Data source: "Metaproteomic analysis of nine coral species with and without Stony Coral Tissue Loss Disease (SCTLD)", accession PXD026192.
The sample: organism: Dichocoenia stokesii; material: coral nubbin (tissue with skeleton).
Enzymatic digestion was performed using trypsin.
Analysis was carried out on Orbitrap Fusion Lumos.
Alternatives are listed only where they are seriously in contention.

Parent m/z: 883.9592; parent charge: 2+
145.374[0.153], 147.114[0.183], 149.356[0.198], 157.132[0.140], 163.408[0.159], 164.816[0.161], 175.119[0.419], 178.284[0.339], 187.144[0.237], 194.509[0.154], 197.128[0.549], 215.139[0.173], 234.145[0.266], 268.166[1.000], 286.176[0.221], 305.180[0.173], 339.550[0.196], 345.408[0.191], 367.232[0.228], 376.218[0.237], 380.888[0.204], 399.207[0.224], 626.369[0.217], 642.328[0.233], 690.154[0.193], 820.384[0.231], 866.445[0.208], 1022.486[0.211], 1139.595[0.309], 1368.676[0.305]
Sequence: ITALNDGGDNGLHLAASK, probability 0.99
Elemental formula: C74H123N23O27
Theoretical neutral mass: 1765.8959 Da
Mass error: +4.5 ppm
Share of listed intensity explained: 50%
Cleavages seen: 9 of 17
Precursor neutral mass: 1765.904 Da
Order not shown by the fragments: I1-T2, N5-D6, G7-L12, H13-L14
Fragment annotation: 147.114 y1, 187.144 a2, 197.128 b2-H2O, 215.139 b2, 234.145 y2, 268.166 b3-H2O, 286.176 b3, 305.180 y3, 376.218 y4, 626.369 y6, 1139.595 y12, 1368.676 y14